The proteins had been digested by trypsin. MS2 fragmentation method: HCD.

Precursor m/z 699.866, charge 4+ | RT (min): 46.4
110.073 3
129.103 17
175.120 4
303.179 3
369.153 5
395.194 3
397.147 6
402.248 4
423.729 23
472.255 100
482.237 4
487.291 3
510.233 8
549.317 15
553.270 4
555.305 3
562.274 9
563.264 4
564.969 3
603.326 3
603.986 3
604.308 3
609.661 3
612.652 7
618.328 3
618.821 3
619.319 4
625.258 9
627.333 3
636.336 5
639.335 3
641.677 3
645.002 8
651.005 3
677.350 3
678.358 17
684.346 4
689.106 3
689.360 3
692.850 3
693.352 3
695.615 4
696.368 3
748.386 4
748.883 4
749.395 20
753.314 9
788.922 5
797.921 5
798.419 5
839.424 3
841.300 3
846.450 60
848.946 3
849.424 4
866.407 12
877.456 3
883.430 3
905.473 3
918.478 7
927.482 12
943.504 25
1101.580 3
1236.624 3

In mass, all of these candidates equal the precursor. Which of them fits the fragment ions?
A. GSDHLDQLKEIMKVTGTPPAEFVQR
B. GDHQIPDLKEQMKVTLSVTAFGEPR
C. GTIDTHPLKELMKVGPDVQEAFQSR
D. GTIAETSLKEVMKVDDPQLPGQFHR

GSDHLDQLKEIMKVTGTPPAEFVQR, labeled A. Matches among the b and y ions: 24 for A, 3 for B, 2 for C and 1 for D.

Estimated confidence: 0.99
Identified fragments: 110.073 immonium H, 175.120 y1, 303.179 y2, 369.153 a4, 395.194 internal PPAE, 397.147 b4, 402.248 y3, 423.729 y7²⁺, 472.255 y8²⁺, 482.237 a5, 510.233 b5, 549.317 y4, 553.270 b10-H2O²⁺, 562.274 b10²⁺, 618.821 b11²⁺, 619.319 b11²⁺ isotope, 625.258 b6, 651.005 b18³⁺, 678.358 y5, 684.346 b12²⁺, 695.615 p-NH3⁴⁺, 748.386 b13²⁺, 748.883 b13²⁺ isotope, 749.395 y6, 753.314 b7, 788.922 b14-H2O²⁺, 797.921 b14²⁺, 798.419 b14²⁺ isotope, 846.450 y7, 866.407 b8, 918.478 b17-H2O²⁺, 927.482 b17²⁺, 943.504 y8, 1101.580 y10, 1236.624 b11